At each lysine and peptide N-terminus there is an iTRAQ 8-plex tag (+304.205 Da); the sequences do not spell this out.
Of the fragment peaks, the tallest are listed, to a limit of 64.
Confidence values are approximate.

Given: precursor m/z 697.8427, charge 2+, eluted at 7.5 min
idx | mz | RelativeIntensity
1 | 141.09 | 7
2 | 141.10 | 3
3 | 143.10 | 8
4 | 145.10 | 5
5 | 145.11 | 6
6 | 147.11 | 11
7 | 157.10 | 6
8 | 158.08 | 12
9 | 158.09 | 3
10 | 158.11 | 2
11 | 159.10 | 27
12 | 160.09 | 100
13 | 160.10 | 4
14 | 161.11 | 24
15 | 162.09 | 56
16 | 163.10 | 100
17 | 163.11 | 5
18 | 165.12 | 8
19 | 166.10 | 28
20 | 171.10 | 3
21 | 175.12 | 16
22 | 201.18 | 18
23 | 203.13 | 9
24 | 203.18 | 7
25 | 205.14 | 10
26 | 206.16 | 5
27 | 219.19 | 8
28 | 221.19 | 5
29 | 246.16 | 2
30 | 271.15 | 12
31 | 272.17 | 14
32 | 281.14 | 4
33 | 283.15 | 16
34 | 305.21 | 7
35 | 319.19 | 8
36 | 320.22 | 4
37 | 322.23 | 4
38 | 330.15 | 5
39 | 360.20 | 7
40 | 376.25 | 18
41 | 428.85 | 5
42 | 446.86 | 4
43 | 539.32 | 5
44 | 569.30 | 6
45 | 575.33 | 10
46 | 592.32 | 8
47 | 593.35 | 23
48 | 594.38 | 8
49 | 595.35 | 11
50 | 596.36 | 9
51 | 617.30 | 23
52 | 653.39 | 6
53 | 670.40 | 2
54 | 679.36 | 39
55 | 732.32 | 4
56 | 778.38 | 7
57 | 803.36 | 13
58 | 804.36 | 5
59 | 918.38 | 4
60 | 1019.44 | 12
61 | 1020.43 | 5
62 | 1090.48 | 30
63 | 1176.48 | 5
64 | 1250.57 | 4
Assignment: ATDADAGENAR (highly likely)
Modified residues: only the fixed ones | Formula: C48[13C]7H91N18[15N]O23 | Theoretical neutral mass: 1393.6740 Da | Mass error: -2.3 ppm | Cleavages seen: 8 of 10 | Source protein: Protocadherin gamma-C3 (A0A3Q1EMV2) | Protein positions: 481-491 | Protein's organism: Acanthochromis polyacanthus | Precursor neutral mass: 1393.671 Da
Identified fragments: y1-NH3 (158.09), y1 (175.12), y2 (246.16), y3 (360.20), b1 (376.25), b3 (592.32), y6 (617.30), y7 (732.32), b5 (778.38), y8 (803.36), y9 (918.38), y10 (1019.44)

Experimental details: The sample comes from Acanthochromis polyacanthus. Experimental condition: material: whole brain; time: juvenile, 5 weeks old; extract: protein, tryptic peptides, SCX fractionated; mixed channels: control and elevated CO2 (short-term, long-term, inter-generational) for sensitive and tolerant parental phenotypes. Proteins were cut into peptides with trypsin. What were the spectra measured on? Q Exactive HF.